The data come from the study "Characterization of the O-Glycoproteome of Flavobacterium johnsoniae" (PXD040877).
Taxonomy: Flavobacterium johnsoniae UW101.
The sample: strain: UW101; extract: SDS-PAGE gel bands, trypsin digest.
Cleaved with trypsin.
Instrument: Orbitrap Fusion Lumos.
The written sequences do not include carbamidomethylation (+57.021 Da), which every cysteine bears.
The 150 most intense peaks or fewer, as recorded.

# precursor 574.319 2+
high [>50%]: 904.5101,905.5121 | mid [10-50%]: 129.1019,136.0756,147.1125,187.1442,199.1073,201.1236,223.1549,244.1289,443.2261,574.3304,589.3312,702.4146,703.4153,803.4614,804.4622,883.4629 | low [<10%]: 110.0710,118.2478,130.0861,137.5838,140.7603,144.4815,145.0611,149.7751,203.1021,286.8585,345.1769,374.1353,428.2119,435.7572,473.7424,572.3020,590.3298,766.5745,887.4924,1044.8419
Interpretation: SGVTTLNNTIK
Confidence in the match: high
Modified residues: none; Intensity explained: 72%; Cleavages seen: 6 of 10; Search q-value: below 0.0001; Source protein: Chitinase ChiA (chiA, A5FB63); Location: 1117-1127; Species: Flavobacterium johnsoniae; Measured neutral mass: 1146.623 Da; Stretches of unproven order: S1-G2, N7-I10
Peak annotations: y1-H2O 129.1019, y1-NH3 130.0861, b2 145.0611, y1 147.1125, internal-VT 201.1236, internal-TT 203.1021, b3 244.1289, b4 345.1769, b5-H2O 428.2119, internal-TLNN 443.2261, y5-NH3 572.3020, y5 589.3312, y5 M+1 590.3298, y6 702.4146, y6 M+1 703.4153, y7 803.4614, y7 M+1 804.4622, y8 904.5101, y8 M+1 905.5121